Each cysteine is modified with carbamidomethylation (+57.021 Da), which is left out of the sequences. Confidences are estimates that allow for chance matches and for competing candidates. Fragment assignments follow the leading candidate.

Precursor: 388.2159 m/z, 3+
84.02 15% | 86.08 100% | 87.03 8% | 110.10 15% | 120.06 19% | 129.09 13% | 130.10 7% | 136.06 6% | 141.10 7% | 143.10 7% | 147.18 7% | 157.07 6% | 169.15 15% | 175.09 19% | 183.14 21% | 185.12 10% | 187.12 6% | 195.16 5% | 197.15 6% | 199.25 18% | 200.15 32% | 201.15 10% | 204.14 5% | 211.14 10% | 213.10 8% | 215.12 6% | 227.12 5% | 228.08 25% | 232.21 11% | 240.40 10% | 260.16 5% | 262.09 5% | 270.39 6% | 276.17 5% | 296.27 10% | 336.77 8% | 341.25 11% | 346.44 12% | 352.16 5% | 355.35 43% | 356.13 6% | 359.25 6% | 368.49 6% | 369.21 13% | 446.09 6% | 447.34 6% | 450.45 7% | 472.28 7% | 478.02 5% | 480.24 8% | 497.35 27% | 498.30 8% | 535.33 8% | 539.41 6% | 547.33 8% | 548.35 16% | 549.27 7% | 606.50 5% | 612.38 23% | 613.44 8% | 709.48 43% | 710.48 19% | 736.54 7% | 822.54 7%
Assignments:
- 175.09: y1
- 232.21: y2
- 369.21: y3
- 185.12: y3^2
- 497.35: y4
- 612.38: y5
- 709.48: y6
- 355.35: y6^2
- 822.54: y7
- 228.08: b2
- 341.25: b3
- 215.12: y2-17
- 480.24: y4-17
- 346.44: y6-18^2
- 211.14: b2-17
- 200.15: a2
- 86.08: Imm-L/I
- 110.10: Imm-H
- 498.30: y4 isotope
- 613.44: y5 isotope
- 710.48: y6 isotope
Ranking:
1) LNILPDQHGR (0.99)
Mass error: +0.4 ppm
Explained intensity: 56%
Backbone bonds with an ion: 8 of 9
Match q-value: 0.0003
Protein match: Uncharacterized protein (TGME49_249690, A0A125YS66)
Species: Toxoplasma gondii
Order not fixed by the main ion series: L1-N2

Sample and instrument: This one is from Toxoplasma gondii. The proteins had been digested by trypsin. The mass spectrometer was Orbitrap Eclipse. Fragments were measured at unit resolution, so match them within 0.5 m/z.